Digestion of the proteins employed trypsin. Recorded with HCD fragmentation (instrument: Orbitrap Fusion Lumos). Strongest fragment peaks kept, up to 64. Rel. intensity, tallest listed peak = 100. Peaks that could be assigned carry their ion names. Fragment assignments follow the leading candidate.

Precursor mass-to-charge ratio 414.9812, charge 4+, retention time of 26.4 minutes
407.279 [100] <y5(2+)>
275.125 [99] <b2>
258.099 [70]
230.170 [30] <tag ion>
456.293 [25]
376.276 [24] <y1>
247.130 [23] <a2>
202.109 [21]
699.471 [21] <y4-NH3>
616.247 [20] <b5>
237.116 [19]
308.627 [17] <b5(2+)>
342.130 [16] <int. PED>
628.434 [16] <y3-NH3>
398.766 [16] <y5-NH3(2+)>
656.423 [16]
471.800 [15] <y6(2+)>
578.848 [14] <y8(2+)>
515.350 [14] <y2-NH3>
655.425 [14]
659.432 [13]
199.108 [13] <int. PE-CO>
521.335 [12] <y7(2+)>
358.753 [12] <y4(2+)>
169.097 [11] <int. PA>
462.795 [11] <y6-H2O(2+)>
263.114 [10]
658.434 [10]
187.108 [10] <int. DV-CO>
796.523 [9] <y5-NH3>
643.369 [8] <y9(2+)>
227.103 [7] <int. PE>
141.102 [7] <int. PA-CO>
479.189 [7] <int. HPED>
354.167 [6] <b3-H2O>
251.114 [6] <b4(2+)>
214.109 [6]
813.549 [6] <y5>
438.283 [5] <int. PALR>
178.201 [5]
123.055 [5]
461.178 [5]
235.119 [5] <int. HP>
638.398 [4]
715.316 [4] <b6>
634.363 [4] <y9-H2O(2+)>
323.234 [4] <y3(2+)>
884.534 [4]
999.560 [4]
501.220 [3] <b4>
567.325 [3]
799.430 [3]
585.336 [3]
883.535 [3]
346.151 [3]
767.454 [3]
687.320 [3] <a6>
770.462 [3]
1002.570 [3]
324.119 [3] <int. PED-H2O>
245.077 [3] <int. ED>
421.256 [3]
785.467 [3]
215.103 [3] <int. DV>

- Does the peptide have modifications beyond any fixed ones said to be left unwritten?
  Yes, as follows: a TMT 6/10/11-plex tag on K12.

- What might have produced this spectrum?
  1) HHPEDVEPALRK(tmt) 99%

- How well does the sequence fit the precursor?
  Since the calculated m/z is 414.9809, the error works out to +0.6 ppm.